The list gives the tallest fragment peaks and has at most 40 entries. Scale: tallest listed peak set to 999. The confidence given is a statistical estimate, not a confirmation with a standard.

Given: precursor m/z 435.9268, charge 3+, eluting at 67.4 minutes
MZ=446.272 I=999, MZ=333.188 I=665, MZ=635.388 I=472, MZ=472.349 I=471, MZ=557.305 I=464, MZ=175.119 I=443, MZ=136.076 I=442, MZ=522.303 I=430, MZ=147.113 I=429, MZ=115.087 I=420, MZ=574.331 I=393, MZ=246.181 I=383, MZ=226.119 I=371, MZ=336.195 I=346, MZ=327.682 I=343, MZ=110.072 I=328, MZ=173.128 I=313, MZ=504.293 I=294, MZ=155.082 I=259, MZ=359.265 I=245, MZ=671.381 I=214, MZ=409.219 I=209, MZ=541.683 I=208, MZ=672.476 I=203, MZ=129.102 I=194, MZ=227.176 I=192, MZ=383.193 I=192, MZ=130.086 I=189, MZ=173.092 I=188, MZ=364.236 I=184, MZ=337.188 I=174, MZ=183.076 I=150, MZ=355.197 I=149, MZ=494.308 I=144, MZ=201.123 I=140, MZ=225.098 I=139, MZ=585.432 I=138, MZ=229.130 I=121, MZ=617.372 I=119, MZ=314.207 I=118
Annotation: 446.272 [y_4], 333.188 [y_3], 635.388 [b_6], 557.305 [y_5-NH3], 175.119 [y_1], 522.303 [b_5], 574.331 [y_5], 226.119 [PQ internal], 336.195 [y_6++], 327.682 [y_6-NH3++], 110.072 [imm H], 173.128 [LS-CO internal], 504.293 [b_5-H2O], 671.381 [y_6], 409.219 [LHSA internal], 227.176 [b_2], 364.236 [b_3], 494.308 [a_5], 201.123 [LS internal], 225.098 [HS internal], 229.130 [y_2-NH3], 617.372 [b_6-H2O]
First choice: LLHSALPQLSAR 0.99
Chemical formula: C58H100N18O16
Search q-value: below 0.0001
Source protein: EF-hand domain-containing protein (CHLRE_05g242200v5, A0A2K3DSF6)
Location: 94-105

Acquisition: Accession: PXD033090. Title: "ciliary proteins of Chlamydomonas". Organism: Chlamydomonas reinhardtii. Recorded for this sample: strain: 21gr (CC-1690, mt+); genotype: wild type; material: cilia. The protein sample was treated with trypsin for digestion. Instrument and fragmentation method: Q Exactive HF, HCD.